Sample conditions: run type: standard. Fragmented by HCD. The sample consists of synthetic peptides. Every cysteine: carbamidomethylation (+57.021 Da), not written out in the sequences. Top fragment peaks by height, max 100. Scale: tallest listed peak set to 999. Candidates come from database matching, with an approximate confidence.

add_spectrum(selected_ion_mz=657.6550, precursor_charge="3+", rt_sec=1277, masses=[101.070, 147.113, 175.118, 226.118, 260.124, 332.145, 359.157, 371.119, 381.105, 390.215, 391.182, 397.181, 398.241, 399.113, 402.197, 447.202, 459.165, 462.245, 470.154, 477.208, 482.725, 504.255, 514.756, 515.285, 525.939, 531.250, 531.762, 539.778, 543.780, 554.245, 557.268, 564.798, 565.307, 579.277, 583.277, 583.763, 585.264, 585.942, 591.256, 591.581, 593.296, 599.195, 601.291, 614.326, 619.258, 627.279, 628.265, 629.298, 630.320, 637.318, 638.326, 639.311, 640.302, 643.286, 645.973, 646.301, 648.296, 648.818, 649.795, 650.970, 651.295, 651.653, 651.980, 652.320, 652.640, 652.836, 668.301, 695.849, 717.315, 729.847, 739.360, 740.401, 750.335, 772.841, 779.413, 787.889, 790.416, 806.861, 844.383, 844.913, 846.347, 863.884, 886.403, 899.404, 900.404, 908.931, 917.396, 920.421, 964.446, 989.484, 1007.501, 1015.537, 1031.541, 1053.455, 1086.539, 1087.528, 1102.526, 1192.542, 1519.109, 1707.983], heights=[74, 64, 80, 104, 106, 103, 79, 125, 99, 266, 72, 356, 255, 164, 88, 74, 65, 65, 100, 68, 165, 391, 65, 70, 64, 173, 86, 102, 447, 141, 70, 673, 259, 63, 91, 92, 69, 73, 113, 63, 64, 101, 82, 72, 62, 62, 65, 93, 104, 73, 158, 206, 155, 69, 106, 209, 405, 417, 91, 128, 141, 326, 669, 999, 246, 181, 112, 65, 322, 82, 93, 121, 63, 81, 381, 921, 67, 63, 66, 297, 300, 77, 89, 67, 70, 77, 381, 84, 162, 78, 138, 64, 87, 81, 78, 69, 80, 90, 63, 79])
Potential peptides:
1. GPQNPSSPQAPMPTTHPAR (prob. 0.99)
Theoretical neutral mass: 1969.9428 Da
Error: +0.2 ppm
Intensity explained: 37%
Bond coverage: 10 of 18
Peak assignments:
101.070 imm. Q
175.118 y1
390.215 y7^2+
397.181 b4
477.208 b5-17
504.255 y9^2+
539.778 y10^2+
640.302 a7
651.653 parent-18^3+
651.980 parent-17^3+
652.320 y12^2+
668.301 b7
695.849 y13^2+
739.360 y14^2+
779.413 y7
787.889 y15^2+
844.913 y16^2+
908.931 y17^2+
964.446 b10
989.484 y9-18
1007.501 y9
1192.542 b12